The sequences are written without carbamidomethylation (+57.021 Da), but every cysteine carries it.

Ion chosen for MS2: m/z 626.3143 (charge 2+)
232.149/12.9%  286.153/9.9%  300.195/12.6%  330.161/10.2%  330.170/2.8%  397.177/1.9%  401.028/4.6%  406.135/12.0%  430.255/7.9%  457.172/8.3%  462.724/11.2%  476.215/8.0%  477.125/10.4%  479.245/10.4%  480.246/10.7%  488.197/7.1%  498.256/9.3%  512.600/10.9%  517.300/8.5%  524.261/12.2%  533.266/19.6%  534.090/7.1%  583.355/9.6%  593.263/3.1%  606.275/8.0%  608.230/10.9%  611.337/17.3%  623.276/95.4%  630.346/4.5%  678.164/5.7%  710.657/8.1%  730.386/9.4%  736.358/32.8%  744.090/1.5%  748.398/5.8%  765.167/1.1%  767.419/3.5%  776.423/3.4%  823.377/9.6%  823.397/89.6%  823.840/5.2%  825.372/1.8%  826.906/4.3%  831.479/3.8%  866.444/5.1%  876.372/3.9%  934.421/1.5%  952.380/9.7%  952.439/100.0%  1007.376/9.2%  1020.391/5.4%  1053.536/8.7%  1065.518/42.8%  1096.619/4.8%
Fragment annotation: 300.20 (b3) | 476.22 (y4) | 498.26 (b5-H2O) | 524.26 (y9-H2O(2+)) | 533.27 (y9(2+)) | 611.34 (b6-H2O) | 623.28 (y5) | 736.36 (y6) | 776.42 (b7) | 823.40 (y7) | 934.42 (y8-H2O) | 952.44 (y8) | 1065.52 (y9)
Top candidate: SVIESLFEDGR
Confidence in the match: 99%
Modified residues: none | Formula: C54H86N14O20 | Monoisotopic mass: 1250.6143 Da | Error: -0.2 ppm | Explained intensity: 61% | Order taken from the database: S1-V2, E8-R11

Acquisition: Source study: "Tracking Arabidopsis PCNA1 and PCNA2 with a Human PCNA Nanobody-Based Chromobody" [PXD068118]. Biological source: Arabidopsis thaliana. Sample conditions: material: flower buds; genotype: pPCNA1-PCNA1-TagRFP expressing; treatment: pull-down with RFP-Trap; extract: formaldehyde cross-linked RFP-Trap immunoprecipitate. Protease used: trypsin. Analysis was carried out on timsTOF Pro 2.